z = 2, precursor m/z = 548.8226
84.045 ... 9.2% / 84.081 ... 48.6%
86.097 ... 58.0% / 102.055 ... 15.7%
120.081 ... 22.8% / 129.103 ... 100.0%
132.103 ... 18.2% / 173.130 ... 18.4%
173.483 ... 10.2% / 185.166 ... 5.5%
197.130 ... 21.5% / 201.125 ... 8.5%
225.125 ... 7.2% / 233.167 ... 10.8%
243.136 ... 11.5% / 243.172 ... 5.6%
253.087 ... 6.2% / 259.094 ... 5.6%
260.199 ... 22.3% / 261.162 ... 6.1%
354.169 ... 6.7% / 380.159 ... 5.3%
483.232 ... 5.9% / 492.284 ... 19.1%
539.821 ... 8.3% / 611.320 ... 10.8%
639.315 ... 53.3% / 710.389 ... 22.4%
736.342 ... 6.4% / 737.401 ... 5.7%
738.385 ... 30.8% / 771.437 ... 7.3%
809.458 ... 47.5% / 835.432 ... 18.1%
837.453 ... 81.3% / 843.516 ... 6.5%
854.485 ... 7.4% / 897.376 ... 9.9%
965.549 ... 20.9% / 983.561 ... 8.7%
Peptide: [-17.0265]-QLEERVVKL (99%)
Chemical formula: C49H85N13O15; Calculated monoisotopic mass: 1095.6288 Da; Protein: Structural maintenance of chromosomes protein 4 (SMC4, Q9NTJ3); Position in protein: 799-807; Measured neutral mass: 1095.631 Da; Residues the ladder does not order: Q1-L2, E4-R5
Annotated peaks: a1 84.045 | imm(K-17) 84.081 | imm(L/I) 86.097 | imm(E) 102.055 | y1 132.103 | a2 197.130 | b2 225.125 | int LE 243.136 | y2-17 243.172 | int EE 259.094 | y2 260.199 | b3 354.169 | p-18(2+) 539.821 | a5 611.320 | b5 639.315 | a6 710.389 | b6 738.385 | a7 809.458 | b7 837.453 | b8 965.549

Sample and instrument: Sample organism: Homo sapiens. Sample conditions: run type: fraction series; strain: SK-N-MC expressing HLA-A*02:01; material: cells; health: Ewing sarcoma; treatment: interferon gamma; dose: 100 IU/mL; time: 24 h; extract: HLA class I peptides (bb7.2 immunoprecipitation); fraction: 8. Digestion protocol: none (no protease). The spectra come from Orbitrap Fusion, and fragmentation was by HCD.